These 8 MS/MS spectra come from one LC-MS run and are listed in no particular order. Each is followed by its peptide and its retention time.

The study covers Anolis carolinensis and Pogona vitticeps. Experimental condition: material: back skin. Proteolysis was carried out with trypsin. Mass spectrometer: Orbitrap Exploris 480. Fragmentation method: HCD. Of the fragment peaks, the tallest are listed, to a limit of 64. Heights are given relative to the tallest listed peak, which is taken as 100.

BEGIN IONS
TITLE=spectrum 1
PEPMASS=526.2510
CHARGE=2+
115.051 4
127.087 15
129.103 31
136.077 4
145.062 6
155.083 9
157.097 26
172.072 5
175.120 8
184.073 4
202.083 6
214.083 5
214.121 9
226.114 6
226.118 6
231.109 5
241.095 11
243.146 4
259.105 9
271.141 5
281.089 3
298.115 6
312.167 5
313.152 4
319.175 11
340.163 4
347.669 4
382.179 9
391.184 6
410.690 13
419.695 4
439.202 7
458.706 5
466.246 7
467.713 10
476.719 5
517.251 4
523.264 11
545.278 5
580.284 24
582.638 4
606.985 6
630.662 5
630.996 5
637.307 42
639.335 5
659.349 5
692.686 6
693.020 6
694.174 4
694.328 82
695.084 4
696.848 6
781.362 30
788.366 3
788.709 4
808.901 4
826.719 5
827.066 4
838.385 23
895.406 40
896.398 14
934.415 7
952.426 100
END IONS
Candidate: VGGGSGGGGFGSR
P(correct): 99%
Could also be: none close
Marked peaks:
ion	m/z
y1	175.120
y3	319.175
y4	466.246
y5	523.264
y6	580.284
y7	637.307
y8	694.328
y8²⁺	347.669
y9	781.362
y9²⁺	391.184
y10	838.385
y10²⁺	419.695
y11	895.406
y12	952.426
y12²⁺	476.719
b2	157.097
b3	214.121
b4	271.141
y9-H2O²⁺	382.179
y10-H2O²⁺	410.690
y11-H2O²⁺	439.202
y12-H2O	934.415
y12-H2O²⁺	467.713
b5-H2O	340.163
a2	129.103
a4	243.146
parent-H2O²⁺	517.251
internal GG	115.051
internal GS	145.062
internal GGG	172.072
internal GGS-H2O	184.073
internal GGS	202.083
internal GGGS	259.105
Retention time: 22.2 min

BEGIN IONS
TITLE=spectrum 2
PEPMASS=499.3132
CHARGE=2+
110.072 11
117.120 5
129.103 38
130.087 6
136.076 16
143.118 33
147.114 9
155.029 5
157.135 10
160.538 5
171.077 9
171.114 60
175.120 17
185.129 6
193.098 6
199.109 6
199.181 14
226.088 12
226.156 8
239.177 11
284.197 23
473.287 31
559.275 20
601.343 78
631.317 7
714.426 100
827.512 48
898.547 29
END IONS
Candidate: VAILQANLR
P(correct): 99%
Could also be: none close
Marked peaks:
ion	m/z
y1	175.120
y4	473.287
y5	601.343
y6	714.426
y7	827.512
y8	898.547
b2	171.114
b3	284.197
a2	143.118
internal AI-CO	157.135
internal AI	185.129
Retention time: 54.1 min

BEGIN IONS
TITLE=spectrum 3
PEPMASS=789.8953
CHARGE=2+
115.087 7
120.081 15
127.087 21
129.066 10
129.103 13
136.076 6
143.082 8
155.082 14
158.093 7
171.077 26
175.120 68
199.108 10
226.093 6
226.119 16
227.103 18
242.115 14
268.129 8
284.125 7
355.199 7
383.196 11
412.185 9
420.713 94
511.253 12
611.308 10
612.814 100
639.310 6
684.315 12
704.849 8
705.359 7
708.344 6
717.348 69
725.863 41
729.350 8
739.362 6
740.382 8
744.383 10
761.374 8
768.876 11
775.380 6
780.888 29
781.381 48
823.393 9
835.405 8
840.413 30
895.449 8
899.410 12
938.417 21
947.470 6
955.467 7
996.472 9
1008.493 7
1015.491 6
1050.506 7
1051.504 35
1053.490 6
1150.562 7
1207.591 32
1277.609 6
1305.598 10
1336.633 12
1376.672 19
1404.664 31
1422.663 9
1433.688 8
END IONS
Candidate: GAPEGVIDRC[+57.0215]SYVR
P(correct): 99%
Could also be: none close
Marked peaks:
ion	m/z
y1	175.120
y5	684.315
y6	840.413
y10²⁺	612.814
y12²⁺	725.863
y13²⁺	761.374
b2	129.066
b3	226.119
b5	412.185
b6	511.253
b8	739.362
b12	1305.598
b13	1404.664
y1-NH3	158.093
y6-NH3	823.393
y7-NH3	938.417
y8-H2O	1050.506
y8-NH3	1051.504
y9-NH3	1150.562
y10-NH3	1207.591
y11-NH3	1336.633
y12-NH3	1433.688
y12-NH3²⁺	717.348
a13	1376.672
parent-H2O²⁺	780.888
parent-NH3²⁺	781.381
internal PE-CO	199.108
internal PE	227.103
internal PEG	284.125
internal PEGV	383.196
internal PEGVID	611.308
immonium Y	136.076
Retention time: 36.9 min

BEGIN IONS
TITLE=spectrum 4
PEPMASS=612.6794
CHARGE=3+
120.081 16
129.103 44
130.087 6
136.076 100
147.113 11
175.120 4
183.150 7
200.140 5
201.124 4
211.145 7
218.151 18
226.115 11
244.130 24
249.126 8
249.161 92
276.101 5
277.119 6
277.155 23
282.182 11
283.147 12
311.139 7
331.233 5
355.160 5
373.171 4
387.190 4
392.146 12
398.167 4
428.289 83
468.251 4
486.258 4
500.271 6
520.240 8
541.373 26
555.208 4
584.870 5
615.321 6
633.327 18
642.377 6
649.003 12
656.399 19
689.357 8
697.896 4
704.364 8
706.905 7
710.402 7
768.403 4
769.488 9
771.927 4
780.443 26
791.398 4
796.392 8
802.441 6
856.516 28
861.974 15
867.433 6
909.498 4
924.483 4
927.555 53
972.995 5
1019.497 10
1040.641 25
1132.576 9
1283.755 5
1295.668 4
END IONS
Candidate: IYFEDKIASLDIPLAK
P(correct): 99%
Could also be: none close
Marked peaks:
ion	m/z
y1	147.113
y2	218.151
y3	331.233
y4	428.289
y5	541.373
y6	656.399
y7	769.488
y8	856.516
y9	927.555
y10	1040.641
y11²⁺	584.870
y12	1283.755
y13²⁺	706.905
y14²⁺	780.443
y15²⁺	861.974
b2	277.155
b6	796.392
b11	1295.668
y1-H2O	129.103
y1-NH3	130.087
y2-H2O	200.140
y2-NH3	201.124
y13-H2O²⁺	697.896
y14-NH3²⁺	771.927
a2	249.161
internal IP-CO	183.150
internal IP	211.145
internal DK	244.130
internal FE-CO	249.126
internal FE	277.119
internal PLA	282.182
internal YF-CO	283.147
internal YF	311.139
internal EDK-H2O	355.160
internal EDK	373.171
internal ASLD	387.190
internal FED	392.146
internal EDKI	486.258
internal FEDK	520.240
internal YFED	555.208
immonium F	120.081
immonium Y	136.076
Retention time: 90.8 min

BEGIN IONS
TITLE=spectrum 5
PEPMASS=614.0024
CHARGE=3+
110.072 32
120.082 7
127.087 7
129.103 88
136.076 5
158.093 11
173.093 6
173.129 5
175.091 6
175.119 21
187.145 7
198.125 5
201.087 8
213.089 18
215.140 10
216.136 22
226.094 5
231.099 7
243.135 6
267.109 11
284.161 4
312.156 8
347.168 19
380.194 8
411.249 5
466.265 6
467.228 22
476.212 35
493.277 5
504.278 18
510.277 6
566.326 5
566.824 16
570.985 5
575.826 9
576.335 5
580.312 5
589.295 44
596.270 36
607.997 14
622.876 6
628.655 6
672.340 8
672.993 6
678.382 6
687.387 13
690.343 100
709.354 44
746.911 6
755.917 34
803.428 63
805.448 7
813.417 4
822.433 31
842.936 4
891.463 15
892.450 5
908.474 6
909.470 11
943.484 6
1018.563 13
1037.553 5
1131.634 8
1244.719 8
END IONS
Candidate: [+42.0106]-STVHEILSKLTLEGDR
P(correct): 99%
Could also be: none close
Marked peaks:
ion	m/z
y1	175.119
y3	347.168
y4	476.212
y5	589.295
y6	690.343
y7	803.428
y8²⁺	466.265
y9	1018.563
y10	1131.634
y10²⁺	566.326
y11	1244.719
y11²⁺	622.876
y12²⁺	687.387
y13²⁺	755.917
y13³⁺	504.278
y14²⁺	805.448
y15³⁺	570.985
b2	231.099
b4	467.228
b5	596.270
b6	709.354
b7	822.433
b8	909.470
b9	1037.553
b10²⁺	575.826
y1-NH3	158.093
y6-H2O	672.340
y12-H2O²⁺	678.382
y13-H2O²⁺	746.911
b2-H2O	213.089
b3-H2O	312.156
b8-H2O	891.463
b9-H2O²⁺	510.277
b10-H2O²⁺	566.824
parent-H2O³⁺	607.997
internal LT-CO	187.145
internal SK-H2O	198.125
internal LT	215.140
internal SK	216.136
internal EI	243.135
internal HE	267.109
internal HEI	380.194
internal HEIL	493.277
immonium H	110.072
Retention time: 94.2 min

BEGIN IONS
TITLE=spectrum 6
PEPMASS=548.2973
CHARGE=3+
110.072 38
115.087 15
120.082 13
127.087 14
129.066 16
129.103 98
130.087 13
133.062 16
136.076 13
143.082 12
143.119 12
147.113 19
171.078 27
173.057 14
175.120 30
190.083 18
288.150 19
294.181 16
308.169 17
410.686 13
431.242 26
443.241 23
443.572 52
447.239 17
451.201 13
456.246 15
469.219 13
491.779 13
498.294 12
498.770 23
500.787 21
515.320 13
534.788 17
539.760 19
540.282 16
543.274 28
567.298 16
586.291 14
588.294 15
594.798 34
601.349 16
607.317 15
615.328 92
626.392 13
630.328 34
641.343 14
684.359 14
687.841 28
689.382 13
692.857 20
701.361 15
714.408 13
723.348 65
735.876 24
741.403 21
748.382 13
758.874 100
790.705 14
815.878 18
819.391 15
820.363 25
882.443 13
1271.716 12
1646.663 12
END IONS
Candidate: MRPLKDSTVPSHFK
P(correct): 99%
Could also be: none close
Marked peaks:
ion	m/z
y1	147.113
y2	294.181
y3	431.242
y5	615.328
y5²⁺	308.169
y6	714.408
b2	288.150
b4	498.294
b5	626.392
b6	741.403
y1-H2O	129.103
y1-NH3	130.087
b8-H2O²⁺	456.246
internal PSHF	469.219
immonium H	110.072
immonium F	120.082
Retention time: 28.9 min

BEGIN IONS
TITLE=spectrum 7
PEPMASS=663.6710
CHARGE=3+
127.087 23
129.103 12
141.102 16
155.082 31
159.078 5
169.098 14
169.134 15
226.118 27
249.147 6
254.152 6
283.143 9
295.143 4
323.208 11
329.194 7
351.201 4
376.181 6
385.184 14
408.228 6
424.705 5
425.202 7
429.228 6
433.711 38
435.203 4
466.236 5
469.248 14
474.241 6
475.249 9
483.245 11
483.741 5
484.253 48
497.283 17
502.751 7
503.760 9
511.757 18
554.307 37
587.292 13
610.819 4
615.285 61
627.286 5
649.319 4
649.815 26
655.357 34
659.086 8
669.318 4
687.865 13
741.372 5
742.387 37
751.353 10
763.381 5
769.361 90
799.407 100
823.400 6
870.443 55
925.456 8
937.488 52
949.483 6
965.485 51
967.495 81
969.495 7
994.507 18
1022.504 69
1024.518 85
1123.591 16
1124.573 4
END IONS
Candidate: TGNRGEPGPVGPAGSTGPAGPR
P(correct): 99%
Could also be: none close
Marked peaks:
ion	m/z
y3	329.194
y5	497.283
y5²⁺	249.147
y6	554.307
y7	655.357
y8	742.387
y9	799.407
y10	870.443
y11	967.495
y11²⁺	484.253
y12	1024.518
y13	1123.591
y14²⁺	610.819
y16²⁺	687.865
b2	159.078
b6	615.285
b8	769.361
b8²⁺	385.184
b9²⁺	433.711
b10	965.485
b10²⁺	483.245
b11	1022.504
b11²⁺	511.757
y11-H2O	949.483
y11-H2O²⁺	475.249
y12-H2O²⁺	503.760
b8-H2O	751.353
b8-H2O²⁺	376.181
b9-H2O²⁺	424.705
b9-NH3²⁺	425.202
b10-H2O²⁺	474.241
b11-H2O²⁺	502.751
b13-NH3²⁺	587.292
a10	937.488
a11	994.507
internal PG-CO	127.087
internal PA-CO	141.102
internal PG	155.082
internal PA	169.098
internal GPA	226.118
internal GPV	254.152
internal GPAG	283.143
internal PGPV	351.201
internal PGPVG	408.228
Retention time: 26.6 min

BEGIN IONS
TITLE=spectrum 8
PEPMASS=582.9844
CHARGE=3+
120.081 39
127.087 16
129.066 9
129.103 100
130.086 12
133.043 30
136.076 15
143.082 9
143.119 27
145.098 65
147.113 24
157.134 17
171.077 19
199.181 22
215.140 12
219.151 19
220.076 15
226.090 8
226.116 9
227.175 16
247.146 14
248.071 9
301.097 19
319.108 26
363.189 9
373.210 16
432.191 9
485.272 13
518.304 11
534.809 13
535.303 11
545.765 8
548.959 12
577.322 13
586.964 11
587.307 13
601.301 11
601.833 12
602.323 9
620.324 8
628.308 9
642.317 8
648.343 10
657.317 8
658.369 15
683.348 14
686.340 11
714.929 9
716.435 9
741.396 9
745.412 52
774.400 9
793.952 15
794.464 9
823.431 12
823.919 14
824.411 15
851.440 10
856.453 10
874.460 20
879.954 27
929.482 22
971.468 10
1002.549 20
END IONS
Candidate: C[+57.0215]SALLTVKEPATITDK
P(correct): 99%
Could also be: none close
Marked peaks:
ion	m/z
y1	147.113
y3	363.189
y5	577.322
y7	745.412
y7²⁺	373.210
y8	874.460
y11²⁺	601.833
y12²⁺	658.369
y13²⁺	714.929
y15²⁺	793.952
b2	248.071
b3	319.108
b4	432.191
b9	1002.549
y1-H2O	129.103
y1-NH3	130.086
b3-H2O	301.097
b6-H2O	628.308
b8-NH3	856.453
a1	133.043
a2	220.076
Retention time: 51.4 min